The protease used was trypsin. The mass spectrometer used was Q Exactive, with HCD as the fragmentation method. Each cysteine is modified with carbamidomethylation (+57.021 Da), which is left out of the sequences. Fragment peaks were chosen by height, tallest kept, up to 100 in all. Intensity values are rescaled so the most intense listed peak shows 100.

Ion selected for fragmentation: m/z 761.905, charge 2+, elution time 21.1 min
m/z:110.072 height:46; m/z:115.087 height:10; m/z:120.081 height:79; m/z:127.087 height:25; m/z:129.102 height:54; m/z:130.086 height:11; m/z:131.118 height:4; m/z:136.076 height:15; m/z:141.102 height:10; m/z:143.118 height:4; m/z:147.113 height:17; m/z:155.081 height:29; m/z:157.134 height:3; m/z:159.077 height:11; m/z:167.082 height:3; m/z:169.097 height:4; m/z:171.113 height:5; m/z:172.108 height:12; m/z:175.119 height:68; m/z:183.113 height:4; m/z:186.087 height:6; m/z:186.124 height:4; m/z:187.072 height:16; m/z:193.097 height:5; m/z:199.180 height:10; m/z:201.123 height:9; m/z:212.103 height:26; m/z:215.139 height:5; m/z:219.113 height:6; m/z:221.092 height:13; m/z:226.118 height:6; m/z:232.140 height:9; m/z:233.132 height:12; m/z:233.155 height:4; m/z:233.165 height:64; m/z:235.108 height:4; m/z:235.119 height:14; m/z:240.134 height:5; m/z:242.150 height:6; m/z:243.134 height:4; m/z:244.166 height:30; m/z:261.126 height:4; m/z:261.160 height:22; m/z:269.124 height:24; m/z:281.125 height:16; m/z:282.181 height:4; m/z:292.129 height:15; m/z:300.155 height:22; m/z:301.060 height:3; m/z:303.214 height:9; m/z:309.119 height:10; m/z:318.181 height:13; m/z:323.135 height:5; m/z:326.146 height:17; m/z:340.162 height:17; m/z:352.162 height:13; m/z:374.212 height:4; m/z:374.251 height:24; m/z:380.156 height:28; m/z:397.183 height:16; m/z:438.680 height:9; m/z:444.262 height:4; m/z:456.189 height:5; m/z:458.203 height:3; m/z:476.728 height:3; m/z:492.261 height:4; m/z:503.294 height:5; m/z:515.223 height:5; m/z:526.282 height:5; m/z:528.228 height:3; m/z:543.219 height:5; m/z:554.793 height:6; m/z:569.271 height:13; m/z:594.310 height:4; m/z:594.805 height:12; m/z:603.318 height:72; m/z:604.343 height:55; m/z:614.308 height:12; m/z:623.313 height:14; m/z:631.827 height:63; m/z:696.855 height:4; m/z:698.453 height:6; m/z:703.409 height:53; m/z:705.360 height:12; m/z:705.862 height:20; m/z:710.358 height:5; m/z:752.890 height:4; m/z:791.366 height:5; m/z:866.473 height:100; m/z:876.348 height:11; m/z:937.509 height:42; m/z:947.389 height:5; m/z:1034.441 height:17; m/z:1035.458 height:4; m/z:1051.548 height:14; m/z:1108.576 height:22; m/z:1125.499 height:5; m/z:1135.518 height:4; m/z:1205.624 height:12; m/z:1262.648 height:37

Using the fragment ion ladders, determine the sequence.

For precursor m/z 761.905 and charge 2+: neutral mass 1521.795 Da.

For the y series, read from the C-terminus and start from water plus a proton (19.018):
y1 175.119: +156.101 = R
y2 303.214: +128.095 = K
y3 374.251: +71.037 = A
y4 503.294: +129.043 = E
y5 604.343: +101.049 = T
y6 703.409: +99.066 = V
y7 866.473: +163.064 = Y
y8 937.509: +71.036 = A
y9 1051.548: +114.039 = N
y10 1108.576: +57.028 = G
y11 1205.624: +97.048 = P
y12 1262.648: +57.024 = G
Last y -> MH+ (whole peptide): 260.15 = tentatively F + L/I, order unknown

b ladder, starting at 1.007 for a proton, read from the N-terminus:
b2 261.160: +260.153 = tentatively F + L/I, order unknown
b3 318.181: +57.021 = G

What the steps support is [gap 260.153]GPGNAYVTEAKR; they leave the rest open.

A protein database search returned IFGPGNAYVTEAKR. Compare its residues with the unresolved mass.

Gap 260.153 -> IF (260.152)
Whole peptide: calculated 1521.794 Da, measured 1521.795.

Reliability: confident
Ions assigned: y1 = 175.119 | y2 = 303.214 | y3 = 374.251 | y4 = 503.294 | y5 = 604.343 | y6 = 703.409 | y7 = 866.473 | y8 = 937.509 | y9 = 1051.548 | y9²⁺ = 526.282 | y10 = 1108.576 | y10²⁺ = 554.793 | y11 = 1205.624 | y11²⁺ = 603.318 | y12 = 1262.648 | y12²⁺ = 631.827 | y13²⁺ = 705.360 | b2 = 261.160 | b3 = 318.181 | y11-H2O²⁺ = 594.310 | y11-NH3²⁺ = 594.805 | y12-NH3²⁺ = 623.313 | y13-NH3²⁺ = 696.855 | b6-NH3 = 569.271 | a2 = 233.165 | internal-GP-CO = 127.087 | internal-GP = 155.081 | internal-VT-H2O = 183.113 | internal-NA = 186.087 | internal-VT = 201.123 | internal-GPG = 212.103 | internal-AY = 235.108 | internal-PGN = 269.124 | internal-GPGN = 326.146 | internal-PGNA = 340.162 | imm(F) = 120.081 | imm(Y) = 136.076 | y13²⁺ 13C = 705.862